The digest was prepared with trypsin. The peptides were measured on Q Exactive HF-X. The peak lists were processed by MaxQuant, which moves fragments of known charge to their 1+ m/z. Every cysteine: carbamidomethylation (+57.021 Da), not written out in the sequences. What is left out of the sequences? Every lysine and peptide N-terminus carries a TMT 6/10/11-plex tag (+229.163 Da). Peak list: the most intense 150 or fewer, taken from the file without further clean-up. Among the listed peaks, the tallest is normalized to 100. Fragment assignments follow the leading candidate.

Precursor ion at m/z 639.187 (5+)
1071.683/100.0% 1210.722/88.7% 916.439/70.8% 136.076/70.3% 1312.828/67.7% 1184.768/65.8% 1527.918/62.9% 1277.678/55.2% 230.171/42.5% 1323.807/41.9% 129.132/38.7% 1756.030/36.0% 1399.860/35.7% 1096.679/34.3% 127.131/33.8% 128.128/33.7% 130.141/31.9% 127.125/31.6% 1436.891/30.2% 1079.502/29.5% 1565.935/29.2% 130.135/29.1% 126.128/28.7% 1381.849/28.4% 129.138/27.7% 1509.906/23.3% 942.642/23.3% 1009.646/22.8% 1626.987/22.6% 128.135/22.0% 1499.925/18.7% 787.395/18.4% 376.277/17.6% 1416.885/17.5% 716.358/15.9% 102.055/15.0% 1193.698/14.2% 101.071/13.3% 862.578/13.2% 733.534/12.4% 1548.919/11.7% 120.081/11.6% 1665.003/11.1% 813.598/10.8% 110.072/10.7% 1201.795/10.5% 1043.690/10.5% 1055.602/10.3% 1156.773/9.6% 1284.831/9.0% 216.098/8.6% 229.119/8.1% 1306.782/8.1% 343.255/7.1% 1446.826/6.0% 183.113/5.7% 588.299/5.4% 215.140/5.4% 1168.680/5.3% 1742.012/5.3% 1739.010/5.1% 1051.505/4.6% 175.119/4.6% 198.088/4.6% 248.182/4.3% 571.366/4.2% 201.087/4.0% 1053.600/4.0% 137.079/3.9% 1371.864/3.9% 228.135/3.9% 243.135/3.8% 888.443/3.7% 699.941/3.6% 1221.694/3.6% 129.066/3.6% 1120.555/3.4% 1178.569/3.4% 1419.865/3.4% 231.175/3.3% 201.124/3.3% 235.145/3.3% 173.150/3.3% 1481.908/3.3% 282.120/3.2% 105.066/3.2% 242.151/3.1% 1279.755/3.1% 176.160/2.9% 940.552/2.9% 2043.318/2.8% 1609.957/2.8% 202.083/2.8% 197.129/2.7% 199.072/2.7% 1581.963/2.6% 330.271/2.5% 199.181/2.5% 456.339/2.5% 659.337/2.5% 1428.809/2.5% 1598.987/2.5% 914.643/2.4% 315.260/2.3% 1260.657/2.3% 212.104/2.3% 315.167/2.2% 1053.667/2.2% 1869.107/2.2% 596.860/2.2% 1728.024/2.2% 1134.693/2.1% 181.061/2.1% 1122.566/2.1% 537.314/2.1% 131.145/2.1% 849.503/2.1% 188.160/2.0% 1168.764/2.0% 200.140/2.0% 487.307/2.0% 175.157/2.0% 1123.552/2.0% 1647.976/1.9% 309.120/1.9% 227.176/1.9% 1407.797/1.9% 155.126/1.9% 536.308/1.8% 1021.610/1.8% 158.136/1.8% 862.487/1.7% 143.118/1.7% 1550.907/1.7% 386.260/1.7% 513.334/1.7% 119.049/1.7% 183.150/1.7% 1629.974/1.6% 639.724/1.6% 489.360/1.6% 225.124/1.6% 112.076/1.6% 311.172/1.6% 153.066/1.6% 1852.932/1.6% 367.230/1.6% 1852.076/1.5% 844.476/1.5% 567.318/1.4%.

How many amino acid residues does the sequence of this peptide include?
Its length is 19 residues.

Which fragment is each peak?
y_1+ +K (376.277); y_2+ +K (733.534); y_3+ +E (862.578); y_4+ +F (1009.646); y_5+ +S (1096.679); y_6+ +N (1210.722); y_7+ +L (1323.807); y_8+ +L (1436.891); y_9+ +E (1565.935); y_10+ +V (1665.003); y_12++ +SQ (940.552); b_1+ +L (343.255); b_2+ +I (456.339); b_3+ +K (813.598); b_4+ +E (942.642); b_5+ +E (1071.683); b_6+ +L (1184.768); b_7+ +Q (1312.828); b_8+ +S (1399.860); b_9+ +Q (1527.918); b_10+ +V (1626.987); b_11+ +E (1756.030); b_12+ +L (1869.107); y_6-NH3+ (1193.698); y_6-H2O++ (596.860); y_7-NH3+ (1306.782); y_8-NH3+ (1419.865); y_9-NH3+ (1548.919); y_10-NH3+ (1647.976); b_5-H2O+ (1053.667); b_8-H2O+ (1381.849); b_9-H2O+ (1509.906); b_10-NH3+ (1609.957); b_11-NH3+ (1739.010); b_12-NH3+ (1852.076); a_1+ (315.260); a_4+ (914.643); a_5+ (1043.690); a_6+ (1156.773); a_7+ (1284.831); a_8+ (1371.864); a_9+ (1499.925); a_10+ (1598.987); a_11+ (1728.024); int QS-H2O (198.088); int LL-CO (199.181); int QV-CO (200.140); int VE-CO (201.124); int NS (202.083); int EL-CO (215.140); int QS (216.098); int EL-H2O (225.124); int LL (227.176); int QV (228.135); int VE (229.119); int LQ (242.151); int EL (243.135); int SQV (315.167); int KE (487.307); immonium Q (101.071); immonium E (102.055); immonium F (120.081); intact tag (230.171); reporter (126.128); reporter (127.125); reporter (127.131); reporter (128.128); reporter (128.135); reporter (129.132); reporter (129.138); reporter (130.135); reporter (130.141); reporter (131.145); intact tag M+1 (231.175)

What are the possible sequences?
{"LIKEELQSQVELLNSFEKK": 0.99}

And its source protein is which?
Tripeptidyl-peptidase 2 (TPP2, P29144), residues 169 to 187.

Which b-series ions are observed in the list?
b1, b2, b3, b4, b5, b6, b7, b8, b9, b10, b11 and b12.

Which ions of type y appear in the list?
y1, y2, y3, y4, y5, y6, y7, y8, y9, y10 and y12.

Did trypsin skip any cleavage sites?
No cut occurred after K3 and K18, so the count is 2.